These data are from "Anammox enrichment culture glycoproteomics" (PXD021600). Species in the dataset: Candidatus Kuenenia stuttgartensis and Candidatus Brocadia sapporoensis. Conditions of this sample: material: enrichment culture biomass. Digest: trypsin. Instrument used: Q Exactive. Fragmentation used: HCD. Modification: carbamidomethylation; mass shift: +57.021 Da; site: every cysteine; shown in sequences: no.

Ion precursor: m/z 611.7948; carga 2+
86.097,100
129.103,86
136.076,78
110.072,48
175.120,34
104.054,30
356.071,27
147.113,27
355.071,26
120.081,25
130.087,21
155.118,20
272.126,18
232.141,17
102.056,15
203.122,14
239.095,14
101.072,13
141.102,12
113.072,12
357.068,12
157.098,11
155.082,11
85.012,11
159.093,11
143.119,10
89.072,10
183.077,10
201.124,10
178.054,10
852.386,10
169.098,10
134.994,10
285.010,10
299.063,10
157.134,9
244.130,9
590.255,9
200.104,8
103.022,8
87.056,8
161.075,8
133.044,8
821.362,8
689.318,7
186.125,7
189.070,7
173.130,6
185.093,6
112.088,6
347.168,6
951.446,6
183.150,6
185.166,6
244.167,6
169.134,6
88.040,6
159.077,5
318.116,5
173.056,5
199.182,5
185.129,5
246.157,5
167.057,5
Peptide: DGVVYVGADN[+0.9840]GR [0.85]
Chemical formula: C51H79N15O20
Theoretical neutral mass: 1221.5626 Da
Precursor error: +10.2 ppm
Intensity explained: 21%
Protein: Cell surface protein (yxaL_3, A0A2C9CHV5)
Order not shown by the fragments: D1-G2, G7-D9
Annotated peaks:
136.076,imm. Y
175.120,y1
272.126,b3
232.141,y2
852.386,y8
244.130,a3
590.255,y6
689.318,y7
112.088,imm. R-NH3
347.168,y3
951.446,y9
88.040,a1
173.056,b2